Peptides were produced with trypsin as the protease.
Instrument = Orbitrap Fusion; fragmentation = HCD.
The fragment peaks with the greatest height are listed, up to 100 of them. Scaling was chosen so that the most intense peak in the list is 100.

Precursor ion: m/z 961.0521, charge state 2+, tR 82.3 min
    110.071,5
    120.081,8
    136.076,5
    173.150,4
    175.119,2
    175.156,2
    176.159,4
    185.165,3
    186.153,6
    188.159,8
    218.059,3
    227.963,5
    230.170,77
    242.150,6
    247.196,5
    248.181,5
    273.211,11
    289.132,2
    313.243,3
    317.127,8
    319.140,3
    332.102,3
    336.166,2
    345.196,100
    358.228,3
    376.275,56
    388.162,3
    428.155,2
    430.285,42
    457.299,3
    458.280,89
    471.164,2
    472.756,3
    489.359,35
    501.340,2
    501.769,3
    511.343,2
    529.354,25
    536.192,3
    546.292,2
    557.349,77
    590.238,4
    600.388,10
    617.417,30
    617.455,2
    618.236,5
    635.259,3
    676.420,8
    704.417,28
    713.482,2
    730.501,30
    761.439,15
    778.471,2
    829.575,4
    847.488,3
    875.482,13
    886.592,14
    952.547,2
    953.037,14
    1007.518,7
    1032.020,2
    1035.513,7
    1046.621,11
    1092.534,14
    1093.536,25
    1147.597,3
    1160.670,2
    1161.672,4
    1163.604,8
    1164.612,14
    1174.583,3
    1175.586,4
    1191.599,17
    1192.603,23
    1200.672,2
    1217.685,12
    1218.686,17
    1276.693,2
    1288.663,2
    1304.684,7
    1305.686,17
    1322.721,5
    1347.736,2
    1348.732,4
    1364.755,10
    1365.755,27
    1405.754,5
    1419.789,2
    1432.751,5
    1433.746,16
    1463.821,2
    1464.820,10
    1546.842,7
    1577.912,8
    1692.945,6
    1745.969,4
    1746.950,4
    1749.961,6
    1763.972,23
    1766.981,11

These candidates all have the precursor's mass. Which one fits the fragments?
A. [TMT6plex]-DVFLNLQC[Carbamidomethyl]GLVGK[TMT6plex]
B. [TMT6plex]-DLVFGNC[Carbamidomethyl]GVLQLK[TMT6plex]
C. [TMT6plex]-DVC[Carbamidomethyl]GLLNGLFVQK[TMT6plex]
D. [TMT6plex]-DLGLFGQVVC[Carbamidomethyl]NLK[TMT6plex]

B, that is, [TMT6plex]-DLVFGNC[Carbamidomethyl]GVLQLK[TMT6plex]. Ion matches (b and y): 4 for A, 22 for B, 2 for C and 6 for D.

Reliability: 99%
Interpreted peaks:
- 120.081: imm F
- 218.059: internal C[Carbamidomethyl]G
- 230.170: whole tag
- 242.150: internal LQ
- 317.127: internal C[Carbamidomethyl]GV
- 319.140: internal FGN
- 332.102: internal GNC[Carbamidomethyl]
- 345.196: b1
- 376.275: y1
- 430.285: a2
- 458.280: b2
- 489.359: y2
- 529.354: a3
- 557.349: b3
- 600.388: y3-17
- 617.417: y3
- 676.420: a4
- 704.417: b4
- 713.482: y4-17
- 730.501: y4
- 761.439: b5
- 829.575: y5
- 847.488: a6
- 875.482: b6
- 886.592: y6
- 1007.518: a7
- 1035.513: b7
- 1046.621: y7
- 1092.534: b8
- 1160.670: y8
- 1163.604: a9
- 1174.583: b9-17
- 1175.586: b9-17 13C
- 1191.599: b9
- 1192.603: b9 13C
- 1217.685: y9
- 1218.686: y9 13C
- 1276.693: a10
- 1304.684: b10
- 1347.736: y10-17
- 1364.755: y10
- 1432.751: b11
- 1463.821: y11